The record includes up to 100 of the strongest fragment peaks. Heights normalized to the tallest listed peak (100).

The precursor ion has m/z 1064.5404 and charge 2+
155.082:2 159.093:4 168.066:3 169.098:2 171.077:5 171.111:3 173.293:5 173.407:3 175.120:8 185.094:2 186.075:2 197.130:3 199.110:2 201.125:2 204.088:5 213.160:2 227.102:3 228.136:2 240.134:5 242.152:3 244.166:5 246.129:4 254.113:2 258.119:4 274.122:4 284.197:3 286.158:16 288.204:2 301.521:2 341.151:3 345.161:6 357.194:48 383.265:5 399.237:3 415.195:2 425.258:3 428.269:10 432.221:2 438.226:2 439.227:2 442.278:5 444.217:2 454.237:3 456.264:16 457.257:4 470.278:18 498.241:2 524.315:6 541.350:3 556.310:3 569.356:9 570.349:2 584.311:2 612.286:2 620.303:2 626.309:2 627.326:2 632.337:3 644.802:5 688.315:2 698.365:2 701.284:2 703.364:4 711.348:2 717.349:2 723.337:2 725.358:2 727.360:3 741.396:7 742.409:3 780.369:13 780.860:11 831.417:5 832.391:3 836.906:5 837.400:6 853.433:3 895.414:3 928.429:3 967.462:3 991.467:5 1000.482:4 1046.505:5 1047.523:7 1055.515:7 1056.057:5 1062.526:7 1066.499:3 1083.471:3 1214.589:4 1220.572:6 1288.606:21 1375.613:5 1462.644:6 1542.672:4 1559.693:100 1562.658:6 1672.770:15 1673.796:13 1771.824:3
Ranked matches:
- VWAVLPSSPEAC[Carbamidomethyl]GAASLQER	almost certain, 99%
Formula: C92H146N26O30S
Monoisotopic mass: 2127.0419 Da
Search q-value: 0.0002
Species: Homo sapiens
Observed mass: 2127.066 Da
Stretches of unproven order: V1-W2, P9-A11, G13-A14, S16-L17, Q18-E19
Peaks accounted for:
imm. W	159.093
AV internal	171.111
y1	175.120
PS internal	185.094
PE-28 internal	199.110
SL internal	201.125
VL internal	213.160
PE internal	227.102
LQ internal	242.152
AVL internal	284.197
b2	286.158
b3	357.194
y3-17	415.195
a4	428.269
y3	432.221
b4	456.264
WAVL internal	470.278
y5	632.337
y12^2	644.802
y13^2	688.315
y6	703.364
y15^2	780.369
y8	831.417
y16^2	836.906
y16^2 13C	837.400
y9	991.467
precursor-18^2	1055.515
y12	1288.606
y13	1375.613
y14	1462.644
y15-17	1542.672
y15	1559.693
y16	1672.770

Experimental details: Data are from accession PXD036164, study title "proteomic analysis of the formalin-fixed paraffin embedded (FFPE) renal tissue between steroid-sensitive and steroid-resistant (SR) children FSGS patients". This sample is of Homo sapiens origin. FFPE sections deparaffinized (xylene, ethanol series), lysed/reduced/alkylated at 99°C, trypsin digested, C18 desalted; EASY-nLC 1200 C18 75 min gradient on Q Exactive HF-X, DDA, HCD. The sample: material: kidney biopsy, formalin-fixed paraffin-embedded; clinical group: focal segmental glomerulosclerosis (children). Proteolytic enzyme: trypsin. Tandem mass spectra were obtained by HCD.